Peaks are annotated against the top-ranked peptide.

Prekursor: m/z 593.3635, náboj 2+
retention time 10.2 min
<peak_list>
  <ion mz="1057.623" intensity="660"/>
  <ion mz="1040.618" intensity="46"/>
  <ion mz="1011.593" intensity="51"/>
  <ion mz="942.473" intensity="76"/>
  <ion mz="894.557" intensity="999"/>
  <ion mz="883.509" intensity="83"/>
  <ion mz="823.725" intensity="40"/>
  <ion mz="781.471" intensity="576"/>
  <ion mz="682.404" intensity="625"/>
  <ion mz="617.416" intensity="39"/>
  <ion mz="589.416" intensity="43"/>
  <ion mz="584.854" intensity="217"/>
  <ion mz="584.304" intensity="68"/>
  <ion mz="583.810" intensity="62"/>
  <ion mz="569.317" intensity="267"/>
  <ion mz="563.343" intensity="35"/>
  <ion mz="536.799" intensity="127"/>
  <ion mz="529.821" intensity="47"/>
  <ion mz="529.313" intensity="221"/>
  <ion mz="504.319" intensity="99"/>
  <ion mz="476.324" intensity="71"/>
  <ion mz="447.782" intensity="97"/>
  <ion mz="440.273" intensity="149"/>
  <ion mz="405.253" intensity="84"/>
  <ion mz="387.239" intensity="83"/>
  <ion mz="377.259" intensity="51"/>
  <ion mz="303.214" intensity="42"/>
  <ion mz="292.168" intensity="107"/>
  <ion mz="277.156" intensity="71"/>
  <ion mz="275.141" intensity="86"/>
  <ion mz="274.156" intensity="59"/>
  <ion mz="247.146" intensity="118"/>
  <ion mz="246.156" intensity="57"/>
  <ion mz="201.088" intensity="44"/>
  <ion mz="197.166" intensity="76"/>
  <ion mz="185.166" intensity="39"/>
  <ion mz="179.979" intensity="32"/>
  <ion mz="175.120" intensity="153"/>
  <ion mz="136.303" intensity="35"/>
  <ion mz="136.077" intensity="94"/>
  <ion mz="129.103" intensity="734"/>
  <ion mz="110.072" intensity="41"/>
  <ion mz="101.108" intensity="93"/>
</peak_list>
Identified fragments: 175.120 = y1, 303.214 = y2, 440.273 = y3, 569.317 = y4, 682.404 = y5, 781.471 = y6, 894.557 = y7, 447.782 = y7++, 1057.623 = y8, 529.313 = y8++, 292.168 = b2, 405.253 = b3, 504.319 = b4, 617.416 = b5, 883.509 = b7, 1011.593 = b8, 274.156 = b2-H2O, 275.141 = b2-NH3, 387.239 = b3-H2O, 101.108 = a1, 377.259 = a3, 476.324 = a4, 584.854 = prec-NH3++, 277.156 = internal YL, 110.072 = imm(H), 136.077 = imm(Y)
Putative peptide: KYLVLEHKR, 99%
Mods: none
Molecular formula: C55H92N16O13
Theoretical neutral mass: 1184.7030 Da
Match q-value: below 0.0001
Source protein: Radical SAM family uncharacterized protein (SAMN02745219_01483, A0A1M6FIS1)
Observed mass: 1184.712 Da
Residues whose order the peaks leave open: none

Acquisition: Source species: Desulfofundulus sp. TPOSR. Experimental condition: strain: TPOSR (DSM 110707); genome: GCF_011393055.1; material: cells; treatment: lactate (20 mM) as electron donor; time: mid-exponential phase. Cleaved with trypsin. Spectra were acquired by HCD fragmentation; the instrument was Orbitrap Exploris 480.